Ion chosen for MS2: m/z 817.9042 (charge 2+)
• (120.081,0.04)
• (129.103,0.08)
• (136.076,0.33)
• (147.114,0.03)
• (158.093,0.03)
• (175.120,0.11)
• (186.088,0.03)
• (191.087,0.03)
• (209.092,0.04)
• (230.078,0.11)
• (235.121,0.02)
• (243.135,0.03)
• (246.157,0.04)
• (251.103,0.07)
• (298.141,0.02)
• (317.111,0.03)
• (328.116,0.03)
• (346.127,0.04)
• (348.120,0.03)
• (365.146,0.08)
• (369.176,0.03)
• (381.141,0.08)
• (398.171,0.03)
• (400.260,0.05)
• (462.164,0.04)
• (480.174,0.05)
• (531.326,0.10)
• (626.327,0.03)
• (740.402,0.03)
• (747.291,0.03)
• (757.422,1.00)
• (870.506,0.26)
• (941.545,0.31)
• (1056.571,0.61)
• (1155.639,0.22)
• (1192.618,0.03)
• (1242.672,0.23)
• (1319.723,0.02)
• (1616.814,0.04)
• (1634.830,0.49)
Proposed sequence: GGDYSVDALPEAATLR, probability 0.99
PTMs: none | Monoisotopic mass: 1633.7948 Da | Mass error: -0.6 ppm | Cleavages seen: 9 of 15 | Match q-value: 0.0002 | Protein's organism: Streptomyces rimosus | Order not fixed by the main ion series: G1-D3, P10-E11, A12-L15
Marked peaks:
mz,ion
136.076,imm(Y)
158.093,y(1)-NH3
175.120,y(1)
230.078,b(3)
251.103,YS internal
298.141,PEA internal
369.176,PEAA internal
462.164,b(5)-H2O
480.174,b(5)
531.326,y(5)
740.402,y(7)-NH3
747.291,b(8)-H2O
757.422,y(7)
870.506,y(8)
941.545,y(9)
1056.571,y(10)
1155.639,y(11)
1242.672,y(12)

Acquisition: In terms of species, the sample is from Streptomyces rimosus subsp. rimosus. Recorded for this sample: material: cells. Proteins were digested with trypsin. Mass spectrometer used: Q Exactive HF. Fragment peaks have been charge-reduced to 1+ wherever their charge could be determined.